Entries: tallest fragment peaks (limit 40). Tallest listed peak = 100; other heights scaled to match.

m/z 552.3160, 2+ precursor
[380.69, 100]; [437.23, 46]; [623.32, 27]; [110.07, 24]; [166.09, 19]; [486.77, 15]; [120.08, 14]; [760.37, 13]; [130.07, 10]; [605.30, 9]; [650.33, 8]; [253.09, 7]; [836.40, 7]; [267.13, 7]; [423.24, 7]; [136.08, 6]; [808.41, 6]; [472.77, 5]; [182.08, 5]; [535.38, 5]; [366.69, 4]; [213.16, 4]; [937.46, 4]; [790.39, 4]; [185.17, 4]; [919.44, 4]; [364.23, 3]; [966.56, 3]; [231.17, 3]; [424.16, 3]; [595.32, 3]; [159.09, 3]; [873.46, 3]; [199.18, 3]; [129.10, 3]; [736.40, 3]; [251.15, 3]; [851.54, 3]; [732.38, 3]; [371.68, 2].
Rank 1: HDGLTVHLVI
Estimated probability: 99%
Mods: none | Formula: C50H82N14O14 | Calculated monoisotopic mass: 1102.6135 Da | Mass error: +3.6 ppm | Bond coverage: 6 of 9 | Residues the ladder does not order: G3-V6
Fragment annotation: b7++ at 380.69; b8++ at 437.23; b6 at 623.32; H immonium at 110.07; b9++ at 486.77; b7 at 760.37; b6-H2O at 605.30; b2 at 253.09; y2-H2O at 213.16; y9 at 966.56; y2 at 231.17; a6 at 595.32; b8 at 873.46; int. HL at 251.15; y8 at 851.54; a7 at 732.38; b7-H2O++ at 371.68

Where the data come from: Taxonomy: Homo sapiens. The sample: extract: HLA-I bound peptides (immunoprecipitation). Take into account that no protease digestion was applied to these peptides. Setup: Orbitrap Fusion Lumos, HCD.